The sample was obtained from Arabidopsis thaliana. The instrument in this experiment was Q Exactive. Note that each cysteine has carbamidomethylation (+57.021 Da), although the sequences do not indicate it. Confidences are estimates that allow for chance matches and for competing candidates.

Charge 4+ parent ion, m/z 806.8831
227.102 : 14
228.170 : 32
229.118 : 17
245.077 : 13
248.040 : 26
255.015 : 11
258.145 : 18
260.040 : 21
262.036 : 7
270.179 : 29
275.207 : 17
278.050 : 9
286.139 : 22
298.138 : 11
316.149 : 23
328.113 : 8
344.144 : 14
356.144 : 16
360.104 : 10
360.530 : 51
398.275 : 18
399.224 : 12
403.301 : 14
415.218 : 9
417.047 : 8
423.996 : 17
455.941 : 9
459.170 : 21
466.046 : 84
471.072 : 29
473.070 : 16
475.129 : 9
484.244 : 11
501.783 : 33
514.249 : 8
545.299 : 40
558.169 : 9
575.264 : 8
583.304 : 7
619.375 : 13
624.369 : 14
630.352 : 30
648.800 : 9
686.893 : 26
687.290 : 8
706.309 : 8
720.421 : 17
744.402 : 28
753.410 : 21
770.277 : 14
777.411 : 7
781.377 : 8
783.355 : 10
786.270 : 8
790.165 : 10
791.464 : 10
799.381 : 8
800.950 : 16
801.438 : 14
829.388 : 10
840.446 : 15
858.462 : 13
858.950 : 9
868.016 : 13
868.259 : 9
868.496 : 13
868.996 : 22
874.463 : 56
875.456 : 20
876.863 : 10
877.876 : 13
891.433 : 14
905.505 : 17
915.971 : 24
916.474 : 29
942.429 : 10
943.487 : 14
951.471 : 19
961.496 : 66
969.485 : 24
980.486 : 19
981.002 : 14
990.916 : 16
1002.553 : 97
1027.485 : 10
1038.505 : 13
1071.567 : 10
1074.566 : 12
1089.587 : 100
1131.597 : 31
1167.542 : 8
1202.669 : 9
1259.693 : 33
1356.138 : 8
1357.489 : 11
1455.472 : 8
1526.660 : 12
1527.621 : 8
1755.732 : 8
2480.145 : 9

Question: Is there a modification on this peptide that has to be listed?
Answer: Yes, it carries phosphorylation on T10.

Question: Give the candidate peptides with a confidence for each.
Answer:
#1 GIVKPEESET(ph)DEDDLDLGISPNATSEKKK [98%]

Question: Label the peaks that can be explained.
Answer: 227.102: internal PE; 228.170: internal VK; 229.118: internal DL; 245.077: internal DE; 258.145: internal EK; 270.179: b(3); 275.207: y(2); 286.139: internal DLG; 344.144: internal DDL; 356.144: internal PEE; 360.104: internal DED; 398.275: b(4); 399.224: internal LDLG; 403.301: y(3); 459.170: internal DDLD; 475.129: internal DEDD; 484.244: internal KPEE; 501.783: y(9)^2; 545.299: y(10)^2; 619.375: y(5); 624.369: b(6); 630.352: y(12)^2; 648.800: b(12)-98^2; 686.893: y(13)^2; 706.309: b(13)-98^2; 720.421: y(6); 744.402: y(14)^2; 753.410: b(7); 791.464: y(7); 800.950: y(15)^2; 840.446: b(8); 858.462: y(16)^2; 858.950: y(16)^2 13C; 877.876: b(16)-98^2; 905.505: y(8); 915.971: y(17)^2; 916.474: y(17)^2 13C; 951.471: b(9)-18; 969.485: b(9); 980.486: y(18)^2; 981.002: y(18)^2 13C; 1002.553: y(9); 1071.567: y(10)-18; 1089.587: y(10); 1167.542: b(11)-98; 1202.669: y(11); 1259.693: y(12); 1526.660: b(14)-98

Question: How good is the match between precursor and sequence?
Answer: The theoretical value, m/z 806.8828, yields a relative error of +0.4 ppm.

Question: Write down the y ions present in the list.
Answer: y2, y3, y5, y6, y7, y8, y9, y10, y11, y12, y13, y14, y15, y16, y17 and y18.